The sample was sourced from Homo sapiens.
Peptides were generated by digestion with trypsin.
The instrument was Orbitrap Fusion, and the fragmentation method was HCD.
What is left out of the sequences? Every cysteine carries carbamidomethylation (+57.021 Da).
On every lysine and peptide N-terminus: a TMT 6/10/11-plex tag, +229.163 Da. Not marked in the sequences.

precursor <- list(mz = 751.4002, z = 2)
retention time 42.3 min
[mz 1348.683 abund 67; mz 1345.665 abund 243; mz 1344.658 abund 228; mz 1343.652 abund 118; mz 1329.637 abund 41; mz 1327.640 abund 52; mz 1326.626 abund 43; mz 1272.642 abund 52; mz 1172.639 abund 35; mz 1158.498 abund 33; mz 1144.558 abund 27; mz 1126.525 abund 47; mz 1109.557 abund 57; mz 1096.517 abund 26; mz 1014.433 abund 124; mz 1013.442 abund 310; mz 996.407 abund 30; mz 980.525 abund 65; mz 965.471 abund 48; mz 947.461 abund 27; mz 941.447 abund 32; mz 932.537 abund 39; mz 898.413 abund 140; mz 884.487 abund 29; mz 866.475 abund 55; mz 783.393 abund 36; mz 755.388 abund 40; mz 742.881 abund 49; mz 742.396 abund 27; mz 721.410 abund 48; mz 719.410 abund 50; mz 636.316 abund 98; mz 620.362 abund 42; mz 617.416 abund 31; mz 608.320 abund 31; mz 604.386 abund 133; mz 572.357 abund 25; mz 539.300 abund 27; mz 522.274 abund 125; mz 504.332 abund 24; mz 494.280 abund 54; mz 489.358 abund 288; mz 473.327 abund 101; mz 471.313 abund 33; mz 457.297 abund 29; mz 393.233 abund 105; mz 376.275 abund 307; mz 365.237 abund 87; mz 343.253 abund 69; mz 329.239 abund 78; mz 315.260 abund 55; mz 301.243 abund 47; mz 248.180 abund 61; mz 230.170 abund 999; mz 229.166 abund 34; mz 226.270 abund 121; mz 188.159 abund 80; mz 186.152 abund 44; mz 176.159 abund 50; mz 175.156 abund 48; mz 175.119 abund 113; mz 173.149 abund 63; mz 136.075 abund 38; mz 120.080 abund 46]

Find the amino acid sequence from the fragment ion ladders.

The precursor ion (m/z 751.4002, charge 2+) has a neutral mass of 1500.786 Da.

y ladder (C-terminus first), start = water + proton (19.018):
y1 376.275: +357.257 = K(+229.16)
y2 489.358: +113.083 = L/I
y3 604.386: +115.028 = D
y4 719.410: +115.024 = D
y5 866.475: +147.065 = F
y6 980.525: +114.050 = N
y7 1109.557: +129.032 = E
Between the last y ion and the whole peptide (MH+): 392.24 = Y with the terminal +229.16

b series read N-terminus first; origin at a proton (1.007):
b1 393.233: +392.226 = Y with the terminal +229.16
b2 522.274: +129.041 = E
b3 636.316: +114.042 = N
b4 783.393: +147.077 = F
b5 898.413: +115.020 = D
b6 1013.442: +115.029 = D
b7 1126.525: +113.083 = L/I
Step from the final b ion to the whole peptide (MH+ - H2O): 357.26 = K(+229.16)

Match: YENFDDIK, calculated mass 1500.787 Da. The mass differences alone cannot distinguish L from I.

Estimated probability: 0.99
Assignments: 376.275 is y1 +K, 489.358 is y2 +I, 604.386 is y3 +D, 719.410 is y4 +D, 866.475 is y5 +F, 980.525 is y6 +N, 1109.557 is y7 +E, 393.233 is b1 +Y, 522.274 is b2 +E, 636.316 is b3 +N, 783.393 is b4 +F, 898.413 is b5 +D, 1013.442 is b6 +D, 1126.525 is b7 +I, 996.407 is b6-NH3, 365.237 is a1, 494.280 is a2, 608.320 is a3, 755.388 is a4, 742.396 is precursor-H2O(2+), 742.881 is precursor-NH3(2+), 120.080 is imm F, 136.075 is imm Y, 230.170 is cleaved tag